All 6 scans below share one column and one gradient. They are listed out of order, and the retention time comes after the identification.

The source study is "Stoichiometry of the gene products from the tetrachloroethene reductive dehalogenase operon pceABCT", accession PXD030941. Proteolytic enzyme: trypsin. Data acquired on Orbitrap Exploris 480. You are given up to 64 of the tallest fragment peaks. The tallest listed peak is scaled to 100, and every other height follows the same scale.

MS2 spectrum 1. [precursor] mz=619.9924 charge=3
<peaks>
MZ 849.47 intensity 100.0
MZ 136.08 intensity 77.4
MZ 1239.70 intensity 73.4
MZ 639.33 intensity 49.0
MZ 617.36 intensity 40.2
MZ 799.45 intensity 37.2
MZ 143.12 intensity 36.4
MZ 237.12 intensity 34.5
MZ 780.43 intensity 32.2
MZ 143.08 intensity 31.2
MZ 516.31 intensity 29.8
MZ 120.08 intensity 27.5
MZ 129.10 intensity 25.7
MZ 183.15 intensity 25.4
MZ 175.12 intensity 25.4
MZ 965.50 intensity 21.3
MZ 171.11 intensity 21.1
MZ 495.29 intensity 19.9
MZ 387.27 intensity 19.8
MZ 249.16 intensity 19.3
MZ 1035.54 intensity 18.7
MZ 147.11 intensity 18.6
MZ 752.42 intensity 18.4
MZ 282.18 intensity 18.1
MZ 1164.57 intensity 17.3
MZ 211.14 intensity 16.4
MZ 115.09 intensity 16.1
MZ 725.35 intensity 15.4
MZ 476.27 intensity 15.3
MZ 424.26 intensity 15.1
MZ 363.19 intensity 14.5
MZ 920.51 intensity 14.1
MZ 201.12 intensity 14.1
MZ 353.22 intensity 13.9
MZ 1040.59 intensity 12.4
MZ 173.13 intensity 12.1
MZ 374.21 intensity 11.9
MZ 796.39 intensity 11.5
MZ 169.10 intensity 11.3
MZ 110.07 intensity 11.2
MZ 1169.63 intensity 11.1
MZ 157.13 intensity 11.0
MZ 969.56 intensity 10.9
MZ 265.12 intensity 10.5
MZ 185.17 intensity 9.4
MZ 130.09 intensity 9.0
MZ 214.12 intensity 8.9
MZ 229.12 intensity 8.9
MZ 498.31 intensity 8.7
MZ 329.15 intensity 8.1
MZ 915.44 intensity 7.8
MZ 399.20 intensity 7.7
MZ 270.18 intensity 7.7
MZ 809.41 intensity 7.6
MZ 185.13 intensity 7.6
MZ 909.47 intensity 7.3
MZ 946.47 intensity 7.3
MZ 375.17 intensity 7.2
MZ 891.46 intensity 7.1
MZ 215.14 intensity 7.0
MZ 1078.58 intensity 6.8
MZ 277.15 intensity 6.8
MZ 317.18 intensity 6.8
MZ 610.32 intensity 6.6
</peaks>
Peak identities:
147.11,y1 +K
363.19,y3 +TD
476.27,y4 +L
639.33,y5 +Y
752.42,y6 +I
849.47,y7 +P
920.51,y8 +A
1035.54,y9 +D
1164.57,y10 +E
143.08,b2 +AA
214.12,b3 +A
424.26,b5 +PL
495.29,b6 +A
129.10,y1-H2O
130.09,y1-NH3
115.09,a2
282.18,internal APL
329.15,internal AQE
353.22,internal AAPL
374.21,internal PIY
610.32,internal PLAAQE
136.08,imm. Y
First choice: AAAPLAAQEDAPIYLTDK
Posterior probability: 99%
tR = 60.5 min

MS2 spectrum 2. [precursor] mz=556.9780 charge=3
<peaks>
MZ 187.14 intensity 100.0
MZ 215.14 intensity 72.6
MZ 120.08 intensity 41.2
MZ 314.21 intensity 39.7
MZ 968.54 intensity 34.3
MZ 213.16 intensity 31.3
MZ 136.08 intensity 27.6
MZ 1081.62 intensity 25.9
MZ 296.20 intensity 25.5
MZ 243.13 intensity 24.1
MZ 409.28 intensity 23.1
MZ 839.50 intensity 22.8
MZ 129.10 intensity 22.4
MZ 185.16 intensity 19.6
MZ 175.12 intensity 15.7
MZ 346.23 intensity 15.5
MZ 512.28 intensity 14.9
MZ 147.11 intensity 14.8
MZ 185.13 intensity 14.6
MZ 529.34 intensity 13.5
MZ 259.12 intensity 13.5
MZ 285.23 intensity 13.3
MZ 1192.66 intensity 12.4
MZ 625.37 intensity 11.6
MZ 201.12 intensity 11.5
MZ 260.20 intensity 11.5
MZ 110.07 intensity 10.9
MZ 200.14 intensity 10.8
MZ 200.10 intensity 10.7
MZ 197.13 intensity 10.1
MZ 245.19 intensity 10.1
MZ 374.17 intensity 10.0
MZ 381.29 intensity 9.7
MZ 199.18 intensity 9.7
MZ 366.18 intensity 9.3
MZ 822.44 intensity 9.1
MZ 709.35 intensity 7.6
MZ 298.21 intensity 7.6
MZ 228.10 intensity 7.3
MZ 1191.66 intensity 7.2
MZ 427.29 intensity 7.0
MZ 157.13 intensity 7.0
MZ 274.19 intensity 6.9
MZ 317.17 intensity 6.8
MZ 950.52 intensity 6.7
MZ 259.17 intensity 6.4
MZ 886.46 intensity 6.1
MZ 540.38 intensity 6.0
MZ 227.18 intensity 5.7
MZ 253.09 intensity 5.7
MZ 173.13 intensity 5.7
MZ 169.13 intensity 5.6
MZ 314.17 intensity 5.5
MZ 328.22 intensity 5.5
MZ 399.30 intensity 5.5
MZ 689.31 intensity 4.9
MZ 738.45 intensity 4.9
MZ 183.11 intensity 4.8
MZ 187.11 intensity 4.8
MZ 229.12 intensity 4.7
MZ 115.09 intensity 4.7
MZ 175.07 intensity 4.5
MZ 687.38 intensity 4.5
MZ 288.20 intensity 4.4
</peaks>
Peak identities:
147.11,y1 +K
260.20,y2 +I
512.28,y4 +HD
625.37,y5 +I
738.45,y6 +I
839.50,y7 +T
968.54,y8 +E
1081.62,y9 +I
215.14,b2 +TL
129.10,y1-H2O
950.52,y8-H2O
1192.66,y10-NH3
197.13,b2-H2O
187.14,a2
328.22,internal TII
366.18,internal IHD
374.17,internal SSAQ
110.07,imm. H
First choice: TLSSAQIETIIHDIK
Posterior probability: 99%
tR = 67.6 min

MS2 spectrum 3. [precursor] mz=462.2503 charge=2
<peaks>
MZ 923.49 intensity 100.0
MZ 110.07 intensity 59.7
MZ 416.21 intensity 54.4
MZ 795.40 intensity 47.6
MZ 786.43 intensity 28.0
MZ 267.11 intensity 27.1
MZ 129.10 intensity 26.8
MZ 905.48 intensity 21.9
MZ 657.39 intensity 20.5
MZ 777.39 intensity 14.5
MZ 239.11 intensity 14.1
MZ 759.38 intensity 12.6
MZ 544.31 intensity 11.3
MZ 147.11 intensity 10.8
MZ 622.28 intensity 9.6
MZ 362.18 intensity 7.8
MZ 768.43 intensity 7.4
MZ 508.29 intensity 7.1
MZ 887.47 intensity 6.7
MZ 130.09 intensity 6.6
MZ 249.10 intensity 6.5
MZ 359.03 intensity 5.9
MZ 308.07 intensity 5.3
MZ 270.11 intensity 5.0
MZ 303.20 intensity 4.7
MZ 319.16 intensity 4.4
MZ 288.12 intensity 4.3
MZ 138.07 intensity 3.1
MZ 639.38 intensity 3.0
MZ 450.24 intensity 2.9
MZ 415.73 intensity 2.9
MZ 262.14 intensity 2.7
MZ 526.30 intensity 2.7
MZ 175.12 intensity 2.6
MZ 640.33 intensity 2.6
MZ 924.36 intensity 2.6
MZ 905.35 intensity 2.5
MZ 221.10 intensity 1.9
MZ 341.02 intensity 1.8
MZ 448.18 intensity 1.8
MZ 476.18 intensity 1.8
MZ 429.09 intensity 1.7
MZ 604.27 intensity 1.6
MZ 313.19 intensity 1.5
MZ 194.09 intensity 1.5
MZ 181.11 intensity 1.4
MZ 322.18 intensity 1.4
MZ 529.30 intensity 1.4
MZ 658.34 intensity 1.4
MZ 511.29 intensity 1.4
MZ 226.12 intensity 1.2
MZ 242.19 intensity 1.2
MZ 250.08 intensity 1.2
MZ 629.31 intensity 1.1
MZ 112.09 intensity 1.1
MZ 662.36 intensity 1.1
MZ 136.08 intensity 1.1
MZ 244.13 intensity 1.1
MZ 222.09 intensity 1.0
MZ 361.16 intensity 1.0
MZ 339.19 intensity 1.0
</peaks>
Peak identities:
147.11,y1 +K
262.14,y2 +D
319.16,y3 +G
416.21,y4 +P
544.31,y5 +K
657.39,y6 +L
786.43,y7 +E
267.11,b2 +HE
508.29,b4 +LK
662.36,b6 +PG
777.39,b7 +D
129.10,y1-H2O
130.09,y1-NH3
244.13,y2-H2O
526.30,y5-H2O
639.38,y6-H2O
768.43,y7-H2O
249.10,b2-H2O
362.18,b3-H2O
759.38,b7-H2O
239.11,a2
923.49,precursor
242.19,internal LK
270.11,internal PGD
110.07,imm. H
First choice: HELKPGDK
Posterior probability: 99%
tR = 26.3 min

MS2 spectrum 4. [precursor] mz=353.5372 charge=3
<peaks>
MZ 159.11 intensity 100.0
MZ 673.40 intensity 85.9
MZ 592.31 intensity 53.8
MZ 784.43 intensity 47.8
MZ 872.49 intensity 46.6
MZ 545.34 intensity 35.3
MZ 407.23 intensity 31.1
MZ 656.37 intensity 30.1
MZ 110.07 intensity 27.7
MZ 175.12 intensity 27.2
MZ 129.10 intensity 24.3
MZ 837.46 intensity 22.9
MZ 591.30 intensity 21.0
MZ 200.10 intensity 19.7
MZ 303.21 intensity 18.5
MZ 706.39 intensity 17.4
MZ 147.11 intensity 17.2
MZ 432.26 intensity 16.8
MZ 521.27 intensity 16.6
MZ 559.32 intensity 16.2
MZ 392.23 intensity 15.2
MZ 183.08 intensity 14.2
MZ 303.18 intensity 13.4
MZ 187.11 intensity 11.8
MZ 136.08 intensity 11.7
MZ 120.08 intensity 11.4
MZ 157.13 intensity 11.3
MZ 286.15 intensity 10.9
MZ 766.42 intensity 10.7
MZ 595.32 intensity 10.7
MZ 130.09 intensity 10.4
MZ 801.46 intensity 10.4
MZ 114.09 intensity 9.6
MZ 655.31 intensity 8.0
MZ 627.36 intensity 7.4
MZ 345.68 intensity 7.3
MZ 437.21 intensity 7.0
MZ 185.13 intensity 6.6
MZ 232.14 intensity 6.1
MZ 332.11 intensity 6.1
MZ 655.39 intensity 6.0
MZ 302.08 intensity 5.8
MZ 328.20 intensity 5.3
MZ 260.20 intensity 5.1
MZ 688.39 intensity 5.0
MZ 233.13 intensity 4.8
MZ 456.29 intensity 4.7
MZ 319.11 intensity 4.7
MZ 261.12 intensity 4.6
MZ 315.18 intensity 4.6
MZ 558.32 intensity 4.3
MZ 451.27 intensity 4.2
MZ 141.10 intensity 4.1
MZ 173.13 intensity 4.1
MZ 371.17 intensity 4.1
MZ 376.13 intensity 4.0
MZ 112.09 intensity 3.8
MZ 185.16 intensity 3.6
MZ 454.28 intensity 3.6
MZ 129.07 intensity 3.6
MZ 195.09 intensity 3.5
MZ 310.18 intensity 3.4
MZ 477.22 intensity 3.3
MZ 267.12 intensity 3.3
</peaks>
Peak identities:
175.12,y1 +R
303.21,y2 +K
432.26,y3 +E
545.34,y4 +L
673.40,y5 +Q
801.46,y6 +Q
872.49,y7 +A
187.11,b2 +SV
655.39,y5-H2O
656.37,y5-NH3
328.20,y5-H2O(2+)
784.43,y6-NH3
392.23,y6-H2O(2+)
159.11,a2
200.10,internal AQ
112.09,imm. R-NH3
First choice: SVAQQLEKR
Posterior probability: 99%
tR = 37.2 min

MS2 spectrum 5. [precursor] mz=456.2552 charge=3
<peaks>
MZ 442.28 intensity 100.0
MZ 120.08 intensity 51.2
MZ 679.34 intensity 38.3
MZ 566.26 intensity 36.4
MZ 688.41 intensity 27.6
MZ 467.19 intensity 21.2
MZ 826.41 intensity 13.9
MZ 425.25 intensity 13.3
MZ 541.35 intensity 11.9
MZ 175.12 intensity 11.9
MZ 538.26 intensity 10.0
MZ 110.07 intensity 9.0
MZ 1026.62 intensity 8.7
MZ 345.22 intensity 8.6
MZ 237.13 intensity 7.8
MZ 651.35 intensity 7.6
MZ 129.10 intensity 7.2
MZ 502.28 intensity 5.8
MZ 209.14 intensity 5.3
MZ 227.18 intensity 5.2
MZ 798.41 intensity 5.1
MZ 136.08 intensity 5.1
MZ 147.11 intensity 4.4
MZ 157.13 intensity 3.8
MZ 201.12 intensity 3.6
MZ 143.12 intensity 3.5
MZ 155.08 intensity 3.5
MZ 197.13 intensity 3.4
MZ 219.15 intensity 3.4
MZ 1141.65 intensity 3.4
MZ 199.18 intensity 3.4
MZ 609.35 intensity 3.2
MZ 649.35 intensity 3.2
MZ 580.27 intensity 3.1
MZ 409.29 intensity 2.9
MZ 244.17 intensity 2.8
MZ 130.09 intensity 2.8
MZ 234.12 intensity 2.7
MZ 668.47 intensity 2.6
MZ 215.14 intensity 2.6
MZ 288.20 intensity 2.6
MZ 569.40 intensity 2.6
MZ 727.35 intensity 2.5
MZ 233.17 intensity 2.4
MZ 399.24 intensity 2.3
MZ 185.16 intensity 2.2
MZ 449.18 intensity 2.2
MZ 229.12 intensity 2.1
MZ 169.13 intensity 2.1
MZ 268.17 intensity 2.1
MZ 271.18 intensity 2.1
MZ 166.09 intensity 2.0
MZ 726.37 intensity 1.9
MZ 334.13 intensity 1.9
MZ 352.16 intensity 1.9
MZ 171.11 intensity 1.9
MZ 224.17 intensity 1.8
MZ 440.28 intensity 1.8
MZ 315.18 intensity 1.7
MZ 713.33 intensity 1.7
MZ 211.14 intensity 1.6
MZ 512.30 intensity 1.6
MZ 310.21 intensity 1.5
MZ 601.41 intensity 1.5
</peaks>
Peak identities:
175.12,y1 +R
288.20,y2 +I
345.22,y3 +G
442.28,y4 +P
541.35,y5 +V
271.18,y5(2+)
688.41,y6 +F
237.13,b2 +HV
352.16,b3 +D
467.19,b4 +D
566.26,b5 +V
679.34,b6 +L
826.41,b7 +F
425.25,y4-NH3
449.18,b4-H2O
209.14,a2
538.26,a5
651.35,a6
798.41,a7
143.12,internal GI-CO
155.08,internal PG
169.13,internal VP-CO
171.11,internal GI
197.13,internal VP
268.17,internal PGI
110.07,imm. H
120.08,imm. F
First choice: HVDDVLFVPGIR
Posterior probability: 99%
tR = 63.0 min

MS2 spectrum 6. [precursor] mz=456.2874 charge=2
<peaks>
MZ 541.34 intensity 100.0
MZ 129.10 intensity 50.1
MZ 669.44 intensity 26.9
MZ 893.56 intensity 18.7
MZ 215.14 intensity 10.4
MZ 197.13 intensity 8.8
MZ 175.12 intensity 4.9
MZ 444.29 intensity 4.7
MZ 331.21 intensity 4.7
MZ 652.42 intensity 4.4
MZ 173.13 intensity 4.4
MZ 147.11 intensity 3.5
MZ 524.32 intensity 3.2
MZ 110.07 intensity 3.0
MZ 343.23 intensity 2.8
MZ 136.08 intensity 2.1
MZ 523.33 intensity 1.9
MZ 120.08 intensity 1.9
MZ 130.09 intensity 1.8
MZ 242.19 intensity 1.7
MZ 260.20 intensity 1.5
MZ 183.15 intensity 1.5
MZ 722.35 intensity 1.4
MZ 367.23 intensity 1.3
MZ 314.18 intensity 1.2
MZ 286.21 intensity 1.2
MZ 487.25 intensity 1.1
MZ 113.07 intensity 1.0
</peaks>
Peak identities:
175.12,y1 +R
331.21,y3 +GV
444.29,y4 +I
541.34,y5 +P
669.44,y6 +K
314.18,y3-NH3
524.32,y5-NH3
652.42,y6-NH3
215.14,a2
343.23,a3
242.19,internal IK
367.23,internal PIGV
First choice: EIKPIGVR
Posterior probability: 99%
tR = 42.5 min